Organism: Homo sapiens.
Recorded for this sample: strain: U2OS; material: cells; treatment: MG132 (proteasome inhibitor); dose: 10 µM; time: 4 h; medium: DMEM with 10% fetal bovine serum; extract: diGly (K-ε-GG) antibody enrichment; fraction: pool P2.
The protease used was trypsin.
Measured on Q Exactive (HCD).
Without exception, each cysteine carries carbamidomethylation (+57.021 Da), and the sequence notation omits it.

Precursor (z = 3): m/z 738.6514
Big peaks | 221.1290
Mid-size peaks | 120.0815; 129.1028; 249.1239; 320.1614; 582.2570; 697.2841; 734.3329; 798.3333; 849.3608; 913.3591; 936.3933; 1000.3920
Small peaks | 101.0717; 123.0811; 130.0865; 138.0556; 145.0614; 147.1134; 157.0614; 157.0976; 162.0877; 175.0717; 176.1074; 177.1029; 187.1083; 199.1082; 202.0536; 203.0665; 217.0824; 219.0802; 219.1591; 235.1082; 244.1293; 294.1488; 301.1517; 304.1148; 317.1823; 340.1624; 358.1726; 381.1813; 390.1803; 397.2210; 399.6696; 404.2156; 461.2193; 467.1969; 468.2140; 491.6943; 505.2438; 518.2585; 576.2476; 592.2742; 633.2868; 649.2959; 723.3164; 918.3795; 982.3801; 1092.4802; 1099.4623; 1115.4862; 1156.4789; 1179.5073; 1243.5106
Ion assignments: 120.0815 is F immonium, 129.1028 is y1-H2O, 130.0865 is y1-NH3, 145.0614 is internal SG, 147.1134 is y1, 157.0614 is internal SS-H2O, 157.0976 is internal GV, 175.0717 is internal SS, 187.1083 is internal VS, 203.0665 is internal SD, 217.0824 is internal DT, 219.0802 is internal AM(ox), 221.1290 is a2, 235.1082 is internal FS, 244.1293 is internal SGV, 249.1239 is b2, 294.1488 is y2, 304.1148 is internal SDT, 317.1823 is y3-CH4SO, 320.1614 is b3, 358.1726 is internal K(gg)D, 381.1813 is y3, 390.1803 is internal M(ox)K(gg), 399.6696 is y7++, 404.2156 is y4-CH4SO, 461.2193 is internal AM(ox)K(gg), 467.1969 is b4, 468.2140 is y4, 491.6943 is y9-H2O++, 505.2438 is internal K(gg)DF, 518.2585 is y5-CH4SO, 576.2476 is internal AM(ox)K(gg)D, 582.2570 is y5, 592.2742 is internal K(gg)DFS, 633.2868 is y6-CH4SO, 697.2841 is y6, 734.3329 is y7-CH4SO, 798.3333 is y7, 849.3608 is y8-CH4SO, 913.3591 is y8, 936.3933 is y9-CH4SO, 982.3801 is y9-H2O, 1000.3920 is y9, 1092.4802 is y11-CH4SO, 1099.4623 is y10, 1115.4862 is b9, 1156.4789 is y11, 1243.5106 is y12
Proposed peptide: TFAM(ox)K(gg)DFSGVSDTDNSSM(ox)K
Certainty: almost certain
Not ruled out: none close
Mods: oxidation on M4, a diglycine remnant of ubiquitin on K5 and oxidation on M18 | Precursor mass error: +3.2 ppm | Matched intensity: 89% | Bond coverage: 15 of 18 | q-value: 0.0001 | From protein: BLOC-2 complex member HPS5 (HPS5, Q9UPZ3) | Residues: 650-668 | Protein's organism: Homo sapiens | Observed mass: 2212.932 Da | Order not fixed by the main ion series: T1-F2, K5-F7